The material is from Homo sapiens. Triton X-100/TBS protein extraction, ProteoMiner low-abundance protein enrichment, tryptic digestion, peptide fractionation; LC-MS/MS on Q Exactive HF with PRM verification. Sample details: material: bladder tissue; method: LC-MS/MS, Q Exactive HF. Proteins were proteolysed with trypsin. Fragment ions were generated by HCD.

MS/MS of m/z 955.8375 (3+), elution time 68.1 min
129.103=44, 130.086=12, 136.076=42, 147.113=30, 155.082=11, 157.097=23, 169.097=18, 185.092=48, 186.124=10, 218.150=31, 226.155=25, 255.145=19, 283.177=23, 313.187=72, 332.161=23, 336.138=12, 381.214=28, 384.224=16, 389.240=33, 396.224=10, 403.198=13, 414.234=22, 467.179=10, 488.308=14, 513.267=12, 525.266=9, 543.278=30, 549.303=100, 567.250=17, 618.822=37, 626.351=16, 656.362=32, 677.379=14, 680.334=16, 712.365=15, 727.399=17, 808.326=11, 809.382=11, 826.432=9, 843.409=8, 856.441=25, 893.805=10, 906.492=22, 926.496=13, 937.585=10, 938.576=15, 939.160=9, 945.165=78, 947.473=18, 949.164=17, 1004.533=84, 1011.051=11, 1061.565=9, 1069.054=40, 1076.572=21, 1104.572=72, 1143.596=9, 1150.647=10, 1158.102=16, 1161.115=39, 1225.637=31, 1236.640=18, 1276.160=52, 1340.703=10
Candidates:
1. [Acetyl]-SGKTELAEPIAIRPTSETVMYPAYAK (0.75)
2. SGK[Acetyl]TELAEPIAIRPTSETVMYPAYAK (0.15)
Measured neutral mass: 2864.491 Da
Labelled peaks, assuming the first:
129.103=44 y1-18, 130.086=12 y1-17, 136.076=42 immonium Y, 147.113=30 y1, 155.082=11 none, 157.097=23 none, 169.097=18 none, 185.092=48 none, 186.124=10 none, 218.150=31 y2, 226.155=25 none, 255.145=19 none, 283.177=23 none, 313.187=72 none, 332.161=23 int(YPA), 336.138=12 none, 381.214=28 y3, 384.224=16 none, 389.240=33 none, 396.224=10 none, 403.198=13 int(PAYA), 414.234=22 none, 467.179=10 none, 488.308=14 none, 513.267=12 none, 525.266=9 none, 543.278=30 none, 549.303=100 y5, 567.250=17 none, 618.822=37 none, 626.351=16 none, 656.362=32 none, 677.379=14 none, 680.334=16 none, 712.365=15 y6, 727.399=17 none, 808.326=11 none, 809.382=11 none, 826.432=9 none, 843.409=8 y7, 856.441=25 none, 893.805=10 y24(3+), 906.492=22 none, 926.496=13 none, 937.585=10 none, 938.576=15 none, 939.160=9 none, 945.165=78 none, 947.473=18 none, 949.164=17 none, 1004.533=84 y18(2+), 1011.051=11 none, 1061.565=9 none, 1069.054=40 y19(2+), 1076.572=21 none, 1104.572=72 y20(2+), 1143.596=9 none, 1150.647=10 none, 1158.102=16 none, 1161.115=39 y21(2+), 1225.637=31 y22(2+), 1236.640=18 none, 1276.160=52 y23(2+), 1340.703=10 none